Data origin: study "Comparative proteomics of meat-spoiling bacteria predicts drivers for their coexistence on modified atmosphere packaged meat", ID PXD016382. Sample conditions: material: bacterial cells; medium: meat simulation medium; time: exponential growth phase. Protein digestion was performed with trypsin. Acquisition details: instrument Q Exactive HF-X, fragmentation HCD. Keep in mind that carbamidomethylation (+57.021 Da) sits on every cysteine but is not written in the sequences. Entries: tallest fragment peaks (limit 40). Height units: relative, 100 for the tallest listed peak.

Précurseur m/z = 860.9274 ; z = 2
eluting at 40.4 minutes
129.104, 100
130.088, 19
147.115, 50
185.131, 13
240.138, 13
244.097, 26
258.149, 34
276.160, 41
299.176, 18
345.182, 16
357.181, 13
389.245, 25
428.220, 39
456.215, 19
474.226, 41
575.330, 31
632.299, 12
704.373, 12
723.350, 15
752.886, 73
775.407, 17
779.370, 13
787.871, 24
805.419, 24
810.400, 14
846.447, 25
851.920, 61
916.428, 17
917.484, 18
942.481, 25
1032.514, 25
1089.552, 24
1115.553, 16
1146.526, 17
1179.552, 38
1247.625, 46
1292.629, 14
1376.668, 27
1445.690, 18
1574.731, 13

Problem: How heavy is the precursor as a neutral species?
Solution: The calculation (m/z − 1.00728) × 2 returns 1719.840 Da.

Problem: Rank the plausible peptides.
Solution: TDKEGTFHTEWLEK
Confidence in the match: 99%

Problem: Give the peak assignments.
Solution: 129.104 (y1-H2O); 752.886 (y12++); 851.920 (precursor-H2O++); 147.115 (y1); 1247.625 (y10); 276.160 (y2); 474.226 (b4); 258.149 (y2-H2O); 575.330 (y4); 1376.668 (y11); 942.481 (y7); 389.245 (y3); 1089.552 (y8); 787.871 (b13++); 805.419 (y6); 456.215 (b4-H2O); 130.088 (y1-NH3); 1445.690 (b12); 916.428 (b8); 1146.526 (b10); 345.182 (b3); 723.350 (b12++); 810.400 (y13++); 779.370 (b7); 1574.731 (b13); 704.373 (y5); 632.299 (b6)

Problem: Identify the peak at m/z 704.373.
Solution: m/z 704.373, ion y5, the last 5 residues (EWLEK), charge 1+.

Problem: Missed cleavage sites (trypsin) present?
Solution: Yes, 1; the enzyme did not cut after K3.

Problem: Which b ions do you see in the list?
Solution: b3, b4, b6, b7, b8, b10, b12 and b13.